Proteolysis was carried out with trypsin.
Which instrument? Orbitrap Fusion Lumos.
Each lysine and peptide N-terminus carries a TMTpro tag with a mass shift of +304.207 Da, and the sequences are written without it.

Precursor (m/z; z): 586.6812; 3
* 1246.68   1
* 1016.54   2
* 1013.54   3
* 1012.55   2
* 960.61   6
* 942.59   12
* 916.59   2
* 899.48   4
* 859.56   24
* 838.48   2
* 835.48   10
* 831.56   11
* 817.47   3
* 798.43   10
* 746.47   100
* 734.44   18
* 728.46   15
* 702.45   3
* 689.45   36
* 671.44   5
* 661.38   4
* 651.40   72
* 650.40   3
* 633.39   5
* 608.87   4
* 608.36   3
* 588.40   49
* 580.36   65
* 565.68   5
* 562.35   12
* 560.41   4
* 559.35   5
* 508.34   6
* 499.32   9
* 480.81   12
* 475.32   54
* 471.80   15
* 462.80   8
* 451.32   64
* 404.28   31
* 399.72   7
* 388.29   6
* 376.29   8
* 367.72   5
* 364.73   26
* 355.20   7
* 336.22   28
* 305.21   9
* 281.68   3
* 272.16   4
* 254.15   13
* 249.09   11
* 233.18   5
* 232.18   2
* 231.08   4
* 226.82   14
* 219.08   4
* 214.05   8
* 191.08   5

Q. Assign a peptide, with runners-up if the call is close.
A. VALTGLTM(ox)AEK
Conf.: almost certain, 99%

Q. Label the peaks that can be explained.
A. 191.08 is internal M(ox)A-CO | 219.08 is internal M(ox)A | 231.08 is internal TM(ox)-H2O | 249.09 is internal TM(ox) | 254.15 is internal LTG-H2O | 272.16 is internal LTG | 281.68 is y2-H2O 2+ | 305.21 is tag ion | 367.72 is y4-CH4SO 2+ | 376.29 is a1 | 399.72 is y4 2+ | 404.28 is b1 | 451.32 is y1 | 475.32 is b2 | 560.41 is a3 | 562.35 is y2-H2O | 580.36 is y2 | 588.40 is b3 | 633.39 is y3-H2O | 651.40 is y3 | 671.44 is b4-H2O | 689.45 is b4 | 728.46 is b5-H2O | 734.44 is y4-CH4SO | 746.47 is b5 | 798.43 is y4 | 831.56 is a6 | 835.48 is y5-CH4SO | 859.56 is b6 | 899.48 is y5 | 942.59 is b7-H2O | 960.61 is b7

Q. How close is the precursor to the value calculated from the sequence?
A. The calculated value is m/z 586.6824, and the resulting error is -2.1 ppm.